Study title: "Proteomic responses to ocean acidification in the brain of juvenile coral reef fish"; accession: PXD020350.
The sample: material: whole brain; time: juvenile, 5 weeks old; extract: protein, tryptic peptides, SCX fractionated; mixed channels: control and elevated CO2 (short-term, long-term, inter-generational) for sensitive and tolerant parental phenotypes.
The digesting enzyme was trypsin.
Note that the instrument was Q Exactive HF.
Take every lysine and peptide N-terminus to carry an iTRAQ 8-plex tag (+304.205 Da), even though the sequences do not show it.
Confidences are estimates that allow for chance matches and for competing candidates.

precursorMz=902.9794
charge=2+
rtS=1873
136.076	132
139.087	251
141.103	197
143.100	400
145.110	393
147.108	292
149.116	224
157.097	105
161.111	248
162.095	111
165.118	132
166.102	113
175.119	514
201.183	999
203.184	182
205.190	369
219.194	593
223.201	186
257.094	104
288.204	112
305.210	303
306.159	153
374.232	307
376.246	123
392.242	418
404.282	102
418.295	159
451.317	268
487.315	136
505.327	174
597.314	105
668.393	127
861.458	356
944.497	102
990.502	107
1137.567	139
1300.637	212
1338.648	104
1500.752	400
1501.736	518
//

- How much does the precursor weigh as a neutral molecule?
  Evaluating 2 × (m/z − 1.00728) gives 1803.944 Da.

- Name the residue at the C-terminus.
  Residue: arginine (R).

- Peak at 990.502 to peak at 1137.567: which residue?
  The spacing of 147.065 matches phenylalanine (F), whose residue mass is 147.068.

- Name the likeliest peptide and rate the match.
  SIYFEGPFGQTVR
How sure: confident, 99%
Alternative assignments: none

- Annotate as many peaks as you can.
  136.076 (Imm-Y) | 175.119 (y1) | 305.210 (intact tag) | 392.242 (b1) | 487.315 (b2-H2O) | 505.327 (b2) | 668.393 (b3) | 861.458 (y8) | 944.497 (b5) | 990.502 (y9) | 1137.567 (y10) | 1300.637 (y11)

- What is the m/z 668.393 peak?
  For m/z 668.393, the assignment is b3: the first 3 residues (SIY), charge 1+.

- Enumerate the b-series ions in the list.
  b1, b2, b3 and b5.

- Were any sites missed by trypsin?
  The peptide contains none.